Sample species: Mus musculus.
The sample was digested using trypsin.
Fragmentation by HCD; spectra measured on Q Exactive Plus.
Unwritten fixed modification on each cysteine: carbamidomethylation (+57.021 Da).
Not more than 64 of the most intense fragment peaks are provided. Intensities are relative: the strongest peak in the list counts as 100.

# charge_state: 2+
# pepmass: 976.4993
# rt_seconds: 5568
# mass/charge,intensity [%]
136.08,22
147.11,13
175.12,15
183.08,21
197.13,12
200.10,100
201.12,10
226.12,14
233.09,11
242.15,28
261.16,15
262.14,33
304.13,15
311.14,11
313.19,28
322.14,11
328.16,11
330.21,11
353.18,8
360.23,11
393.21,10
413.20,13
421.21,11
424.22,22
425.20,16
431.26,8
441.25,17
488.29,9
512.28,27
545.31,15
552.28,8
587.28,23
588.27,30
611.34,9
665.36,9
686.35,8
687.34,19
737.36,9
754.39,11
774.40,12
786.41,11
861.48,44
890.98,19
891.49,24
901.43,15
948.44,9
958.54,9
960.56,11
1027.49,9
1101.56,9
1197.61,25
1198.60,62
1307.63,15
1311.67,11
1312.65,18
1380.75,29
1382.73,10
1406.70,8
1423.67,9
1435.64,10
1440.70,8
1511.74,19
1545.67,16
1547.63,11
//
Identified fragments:
m/z 136.08: immonium Y
m/z 147.11: y(1)
m/z 183.08: b(2)-NH3
m/z 200.10: b(2)
m/z 201.12: int SI
m/z 242.15: int QI
m/z 262.14: y(2)
m/z 313.19: b(3)
m/z 413.20: int PSID
m/z 424.22: b(4)-NH3
m/z 425.20: y(3)
m/z 441.25: b(4)
m/z 512.28: b(5)
m/z 588.27: y(4)
m/z 611.34: int PSIDVV
m/z 687.34: y(5)
m/z 737.36: b(7)-NH3
m/z 754.39: b(7)
m/z 786.41: y(6)
m/z 901.43: y(7)
m/z 1198.60: y(10)
m/z 1423.67: y(12)-NH3
m/z 1440.70: y(12)
m/z 1511.74: y(13)
Best candidate: AQIQAQNPSIDVVYYN(deam)K
Certainty: 90%
Lower-ranked matches: none
Mods: deamidation on N16; Matched intensity: 50%; Cleavages seen: 12 of 16; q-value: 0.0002; Taxon: Mus musculus; Order not shown by the fragments: A1-Q2, Q6-N7, P8-I10